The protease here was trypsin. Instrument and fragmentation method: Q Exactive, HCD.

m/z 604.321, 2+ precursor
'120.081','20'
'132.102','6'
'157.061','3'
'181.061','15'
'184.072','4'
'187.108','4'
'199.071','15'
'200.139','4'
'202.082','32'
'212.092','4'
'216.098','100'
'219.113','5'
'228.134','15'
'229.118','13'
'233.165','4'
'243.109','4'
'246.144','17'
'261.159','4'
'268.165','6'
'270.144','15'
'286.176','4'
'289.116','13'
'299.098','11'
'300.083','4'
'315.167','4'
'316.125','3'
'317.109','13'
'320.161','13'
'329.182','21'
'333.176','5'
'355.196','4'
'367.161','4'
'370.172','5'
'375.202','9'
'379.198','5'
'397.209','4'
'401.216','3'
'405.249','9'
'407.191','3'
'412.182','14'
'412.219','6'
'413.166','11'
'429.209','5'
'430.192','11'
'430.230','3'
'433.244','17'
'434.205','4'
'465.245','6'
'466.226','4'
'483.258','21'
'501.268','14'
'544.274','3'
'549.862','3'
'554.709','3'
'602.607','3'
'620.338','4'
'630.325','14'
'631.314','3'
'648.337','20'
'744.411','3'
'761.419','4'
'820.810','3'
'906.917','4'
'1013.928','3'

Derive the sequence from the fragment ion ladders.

The 2+ precursor ion, m/z 604.321, has neutral mass 1206.627 Da.

y series, C-terminal residue first, counted from water plus a proton (19.018):
y1 132.102: +113.084 = L/I
y2 246.144: +114.042 = N
y3 333.176: +87.032 = S
From: last y ion; to: whole peptide (MH+); difference: 874.46 = a stretch that the mass alone does not identify

b-ion series, N-terminus onward, starting at 1.007 (a proton):
b2 216.098: +215.091 = a gap that may be N + T, or Q + S (this step gives no order)
b3 329.182: +113.084 = L/I
b4 430.230: +101.048 = T
b5 501.268: +71.038 = A
b6 648.337: +147.069 = F
b7 761.419: +113.082 = L/I

Between the cleavages of b 761.419 and y 333.176, by the precursor mass: 114.05 = N

Reading, N- to C-terminus: <215.091>LTAFLNSNL (unresolved stretches are given as masses). Any L could be I.

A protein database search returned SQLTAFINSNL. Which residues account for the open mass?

215.091: SQ, 215.091 by calculation
The whole peptide comes to 1206.624 Da, against 1206.627 measured.

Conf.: very strong
Peak labels:
  132.10 y1
  246.14 y2
  333.18 y3
  216.10 b2
  329.18 b3
  430.23 b4
  501.27 b5
  648.34 b6
  761.42 b7
  228.13 y2-H2O
  229.12 y2-NH3
  315.17 y3-H2O
  429.21 y4-H2O
  430.19 y4-NH3
  199.07 b2-NH3
  412.22 b4-H2O
  483.26 b5-H2O
  630.33 b6-H2O
  631.31 b6-NH3
  620.34 a6
  184.07 internal-NS-H2O
  202.08 internal-NS
  219.11 internal-AF
  233.17 internal-FI-CO
  261.16 internal-FI
  268.17 internal-LTA-H2O
  286.18 internal-LTA
  316.13 internal-NSN
  320.16 internal-TAF
  375.20 internal-FIN
  433.24 internal-LTAF
  120.08 F immonium